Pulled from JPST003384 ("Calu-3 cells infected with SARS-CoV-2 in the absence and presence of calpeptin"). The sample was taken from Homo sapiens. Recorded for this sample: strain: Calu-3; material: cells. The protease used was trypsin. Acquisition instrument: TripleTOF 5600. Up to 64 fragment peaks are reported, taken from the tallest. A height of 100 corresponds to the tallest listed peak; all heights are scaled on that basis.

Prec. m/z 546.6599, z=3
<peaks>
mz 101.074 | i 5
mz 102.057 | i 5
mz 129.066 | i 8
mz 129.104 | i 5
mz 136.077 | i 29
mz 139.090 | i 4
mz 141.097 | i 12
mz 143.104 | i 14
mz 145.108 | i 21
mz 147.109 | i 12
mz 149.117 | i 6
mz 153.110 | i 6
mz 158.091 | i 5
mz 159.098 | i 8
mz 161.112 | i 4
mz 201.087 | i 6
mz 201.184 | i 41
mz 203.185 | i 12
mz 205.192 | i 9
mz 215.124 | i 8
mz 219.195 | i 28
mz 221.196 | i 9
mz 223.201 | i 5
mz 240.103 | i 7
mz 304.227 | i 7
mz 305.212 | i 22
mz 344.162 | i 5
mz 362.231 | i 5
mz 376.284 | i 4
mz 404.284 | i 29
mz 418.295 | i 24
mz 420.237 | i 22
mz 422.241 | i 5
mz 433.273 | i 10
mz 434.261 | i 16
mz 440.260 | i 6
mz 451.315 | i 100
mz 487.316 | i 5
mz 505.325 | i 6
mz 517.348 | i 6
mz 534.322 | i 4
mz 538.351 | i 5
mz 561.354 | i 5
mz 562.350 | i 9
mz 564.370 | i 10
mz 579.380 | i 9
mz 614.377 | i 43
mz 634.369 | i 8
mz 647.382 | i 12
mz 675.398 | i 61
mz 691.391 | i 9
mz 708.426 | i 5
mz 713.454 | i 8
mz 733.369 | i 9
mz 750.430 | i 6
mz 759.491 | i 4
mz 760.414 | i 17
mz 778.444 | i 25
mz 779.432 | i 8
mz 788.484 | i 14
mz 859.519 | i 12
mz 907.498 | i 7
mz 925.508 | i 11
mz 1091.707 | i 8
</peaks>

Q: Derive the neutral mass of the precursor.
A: 1636.958 Da [(m/z − 1.00728) × 3].

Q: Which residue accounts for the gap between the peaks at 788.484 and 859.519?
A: The match is alanine (A): gap 71.035, residue mass 71.037.

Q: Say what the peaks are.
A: 305.21 intact tag, 418.30 b1, 451.32 y1, 562.35 y2-17, 579.38 y2, 675.40 b3, 691.39 y3-17, 708.43 y3, 788.48 b4, 859.52 b5

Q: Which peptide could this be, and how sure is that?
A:
1. [iTRAQ8plex]-LEQIAAEQK[iTRAQ8plex] (99%)

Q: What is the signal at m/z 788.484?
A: m/z 788.484 is b4: the first 4 residues (LEQI), charge 1+.

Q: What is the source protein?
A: RNA-binding protein Raly (RALY, Q9UKM9), residues 208 to 216.

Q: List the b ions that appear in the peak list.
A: b1, b3, b4 and b5.